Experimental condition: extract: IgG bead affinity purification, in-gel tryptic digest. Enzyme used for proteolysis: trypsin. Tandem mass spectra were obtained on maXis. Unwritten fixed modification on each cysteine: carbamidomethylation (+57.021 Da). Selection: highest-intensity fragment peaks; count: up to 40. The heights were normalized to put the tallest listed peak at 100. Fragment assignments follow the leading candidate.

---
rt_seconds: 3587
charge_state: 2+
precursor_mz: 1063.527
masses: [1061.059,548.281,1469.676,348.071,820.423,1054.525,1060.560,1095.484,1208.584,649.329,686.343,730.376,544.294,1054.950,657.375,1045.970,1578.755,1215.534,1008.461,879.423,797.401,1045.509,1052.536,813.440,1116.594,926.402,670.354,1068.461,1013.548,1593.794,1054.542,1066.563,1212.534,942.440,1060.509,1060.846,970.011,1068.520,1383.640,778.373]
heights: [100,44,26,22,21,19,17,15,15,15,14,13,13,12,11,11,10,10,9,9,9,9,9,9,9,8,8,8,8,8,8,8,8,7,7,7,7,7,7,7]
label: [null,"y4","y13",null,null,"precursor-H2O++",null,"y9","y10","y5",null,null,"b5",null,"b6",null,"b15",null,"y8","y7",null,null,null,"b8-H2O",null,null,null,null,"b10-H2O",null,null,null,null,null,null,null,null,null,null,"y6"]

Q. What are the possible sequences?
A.
  IELSTLSSSLSETETPFER (prob. 0.99)

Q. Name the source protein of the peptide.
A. (thale cress) hypothetical protein (AT9943_LOCUS6284, A0A7G2E586), residues 13 to 31; number of other genes with the same peptide: 2.

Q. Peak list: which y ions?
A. y4, y5, y6, y7, y8, y9, y10 and y13.